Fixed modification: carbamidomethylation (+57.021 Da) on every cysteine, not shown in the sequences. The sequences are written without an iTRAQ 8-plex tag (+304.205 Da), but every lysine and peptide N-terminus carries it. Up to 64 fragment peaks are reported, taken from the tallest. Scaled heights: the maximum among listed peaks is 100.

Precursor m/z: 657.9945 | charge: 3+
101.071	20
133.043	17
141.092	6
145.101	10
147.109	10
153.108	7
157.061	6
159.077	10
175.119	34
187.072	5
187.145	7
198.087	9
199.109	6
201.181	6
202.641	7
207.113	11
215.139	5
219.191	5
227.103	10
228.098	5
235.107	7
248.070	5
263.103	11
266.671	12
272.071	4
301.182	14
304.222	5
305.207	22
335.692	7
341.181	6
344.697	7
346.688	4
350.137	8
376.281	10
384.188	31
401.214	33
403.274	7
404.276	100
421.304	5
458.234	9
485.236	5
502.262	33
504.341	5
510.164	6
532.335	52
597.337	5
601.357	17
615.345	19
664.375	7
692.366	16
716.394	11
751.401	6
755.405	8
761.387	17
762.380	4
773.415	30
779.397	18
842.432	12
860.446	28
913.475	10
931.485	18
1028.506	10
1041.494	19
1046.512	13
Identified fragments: y1 +R 175.119; y3 +PE 401.214; y4 +T 502.262; y5 +L 615.345; y6 +T 716.394; y7 +G 773.415; y8 +S 860.446; y9 +A 931.485; y10 +D 1046.512; b1 +V 404.276; b2 +Q 532.335; b3 +C 692.366; b4 +S 779.397; b6 +FD 1041.494; y3-NH3 384.188; y4-NH3 485.236; y5-H2O 597.337; y7-H2O 755.405; y8-H2O 842.432; y9-H2O 913.475; y10-H2O 1028.506; b4-H2O 761.387; b4-NH3 762.380; a1 376.281; a2 504.341; a3 664.375; a4 751.401; AS internal 159.077; DA internal 187.072; TL-CO internal 187.145; TP internal 199.109; SF-CO internal 207.113; TL internal 215.139; PE internal 227.103; SF internal 235.107; CS internal 248.070; FD internal 263.103; SFD internal 350.137; CSFD internal 510.164; immonium Q 101.071; immonium C(cam) 133.043
Suggested sequence: VQCSFDASGTLTPER
Conf.: secure, 99%
Not ruled out: none found
Molecular formula: C76[13C]7H134N23[15N]O29S | Error: -2.9 ppm | Matched intensity: 78% | Bonds covered: 13 of 14 | Neutral mass: 1970.962 Da

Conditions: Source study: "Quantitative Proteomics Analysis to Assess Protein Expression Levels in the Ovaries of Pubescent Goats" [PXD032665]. The material is from Capra hircus. Sample details: strain: Anhui white goat; material: ovary; itraq mix: prepubertal and pubertal ovaries. Peptides were generated by digestion with trypsin. MS instrument: Q Exactive HF.